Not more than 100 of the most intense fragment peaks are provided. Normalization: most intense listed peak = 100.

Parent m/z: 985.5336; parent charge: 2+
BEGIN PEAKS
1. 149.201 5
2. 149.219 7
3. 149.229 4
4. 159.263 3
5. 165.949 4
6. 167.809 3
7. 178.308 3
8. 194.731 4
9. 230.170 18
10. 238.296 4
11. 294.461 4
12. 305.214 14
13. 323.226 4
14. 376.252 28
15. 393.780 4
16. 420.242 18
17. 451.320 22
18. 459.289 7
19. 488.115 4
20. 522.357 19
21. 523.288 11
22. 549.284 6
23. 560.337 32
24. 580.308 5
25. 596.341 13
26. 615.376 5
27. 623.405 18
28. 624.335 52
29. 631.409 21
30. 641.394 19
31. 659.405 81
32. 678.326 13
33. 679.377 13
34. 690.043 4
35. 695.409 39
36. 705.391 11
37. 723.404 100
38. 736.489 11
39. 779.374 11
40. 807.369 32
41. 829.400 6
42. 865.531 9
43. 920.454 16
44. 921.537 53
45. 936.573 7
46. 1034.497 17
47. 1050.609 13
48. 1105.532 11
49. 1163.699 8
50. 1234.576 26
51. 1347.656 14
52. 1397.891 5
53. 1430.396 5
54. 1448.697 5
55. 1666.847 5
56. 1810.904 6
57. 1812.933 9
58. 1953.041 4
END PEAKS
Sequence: [+304.2071]-DEEEINAELTAK[+304.2071]
How sure: near certain, 99%
Mods: a TMTpro tag on the N-terminus and a TMTpro tag on K12
Molecular formula: C72[13C]14H142N16[15N]4O31
Monoisotopic mass: 1969.0501 Da
Mass error: +1.3 ppm
Matched intensity: 32%
Cleavages seen: 11 of 11
Observed mass: 1969.053 Da
Order not fixed by the main ion series: none
Ion assignments:
807.369,b4+
1234.576,b8+
451.320,y1+
522.357,y2+
623.405,y3+
420.242,b1+
1034.497,b6+
920.454,b5+
305.214,cleaved tag
1347.656,b9+
678.326,b3+
1050.609,y7+
1105.532,b7+
736.489,y4+
779.374,a4+
865.531,y5+
1163.699,y8+
936.573,y6+
549.284,b2+
1448.697,b10+

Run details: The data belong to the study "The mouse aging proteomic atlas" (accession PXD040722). Source species: Mus musculus. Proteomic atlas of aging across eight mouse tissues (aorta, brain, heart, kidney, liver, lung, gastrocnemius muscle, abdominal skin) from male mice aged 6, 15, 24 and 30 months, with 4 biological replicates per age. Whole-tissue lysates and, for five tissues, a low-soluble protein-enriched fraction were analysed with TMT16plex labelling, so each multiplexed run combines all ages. Experimental condition: strain: C57BL/6J; genotype: wild type; mixed in run: ages 6, 15, 24 and 30 months. The digesting enzyme was trypsin. These spectra were measured on Orbitrap Fusion Lumos.